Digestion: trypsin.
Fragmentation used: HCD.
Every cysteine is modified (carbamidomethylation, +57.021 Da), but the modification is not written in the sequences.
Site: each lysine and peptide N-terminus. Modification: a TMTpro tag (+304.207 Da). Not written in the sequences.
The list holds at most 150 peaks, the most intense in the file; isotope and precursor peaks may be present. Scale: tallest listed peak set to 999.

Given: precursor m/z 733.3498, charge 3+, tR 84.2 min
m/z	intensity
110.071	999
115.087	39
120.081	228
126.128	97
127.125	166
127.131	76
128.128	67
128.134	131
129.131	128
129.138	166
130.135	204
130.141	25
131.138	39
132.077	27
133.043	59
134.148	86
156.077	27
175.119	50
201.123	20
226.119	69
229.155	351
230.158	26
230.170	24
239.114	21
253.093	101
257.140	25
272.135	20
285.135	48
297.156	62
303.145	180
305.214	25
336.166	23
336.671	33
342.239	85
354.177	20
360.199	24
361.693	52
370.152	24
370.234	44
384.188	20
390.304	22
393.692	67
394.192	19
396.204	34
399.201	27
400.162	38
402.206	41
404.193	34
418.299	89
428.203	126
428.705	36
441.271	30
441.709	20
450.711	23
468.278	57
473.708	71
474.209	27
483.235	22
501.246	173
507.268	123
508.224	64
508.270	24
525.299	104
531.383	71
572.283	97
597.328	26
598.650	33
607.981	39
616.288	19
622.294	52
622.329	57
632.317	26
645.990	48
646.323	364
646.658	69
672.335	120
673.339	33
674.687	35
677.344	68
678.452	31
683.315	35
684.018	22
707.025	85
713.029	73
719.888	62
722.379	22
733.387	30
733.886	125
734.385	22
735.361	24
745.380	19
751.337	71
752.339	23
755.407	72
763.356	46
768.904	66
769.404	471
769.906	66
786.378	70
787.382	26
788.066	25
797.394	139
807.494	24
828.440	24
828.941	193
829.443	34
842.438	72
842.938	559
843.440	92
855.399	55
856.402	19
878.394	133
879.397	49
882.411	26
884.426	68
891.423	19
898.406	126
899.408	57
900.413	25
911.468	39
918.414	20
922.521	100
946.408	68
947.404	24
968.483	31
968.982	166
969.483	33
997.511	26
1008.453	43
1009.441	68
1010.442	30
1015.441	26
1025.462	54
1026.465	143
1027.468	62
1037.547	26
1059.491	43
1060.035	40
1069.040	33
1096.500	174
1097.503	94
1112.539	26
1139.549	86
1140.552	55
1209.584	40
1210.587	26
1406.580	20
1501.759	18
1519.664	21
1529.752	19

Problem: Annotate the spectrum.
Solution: 175.119 is y(1) +R; 360.199 is y(3) +AN; 507.268 is y(4) +F; 622.294 is y(5) +D; 751.337 is y(6) +E; 898.406 is y(7) +F; 1026.465 is y(8) +Q; 1139.549 is y(9) +I; 468.278 is b(1) +Y; 525.299 is b(2) +G; 672.335 is b(3) +M(+15.99); 786.378 is b(4) +N; 946.408 is b(5) +C; 1059.491 is b(6) +L; 272.135 is y(2)-NH3; 1008.453 is y(8)-H2O; 1009.441 is y(8)-NH3; 722.379 is b(4)-CH4SO; 882.411 is b(5)-CH4SO; 918.414 is a(5); 120.081 is immonium F; 133.043 is immonium C(cam); 305.214 is tag ion; 126.128 is reporter ion; 127.125 is reporter ion; 127.131 is reporter ion; 128.128 is reporter ion; 128.134 is reporter ion; 129.131 is reporter ion; 129.138 is reporter ion; 130.135 is reporter ion; 130.141 is reporter ion; 131.138 is reporter ion; 134.148 is reporter ion; 508.270 is y(4) M+1; 673.339 is b(3) M+1; 752.339 is y(6) M+1; 787.382 is b(4) M+1; 899.408 is y(7) M+1; 900.413 is y(7) M+2; 947.404 is b(5) M+1; 1010.442 is y(8)-NH3 M+1; 1027.468 is y(8) M+1; 1140.552 is y(9) M+1

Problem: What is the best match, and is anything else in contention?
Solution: YGM(+15.99)NCLIQFEDFANR
How sure: very high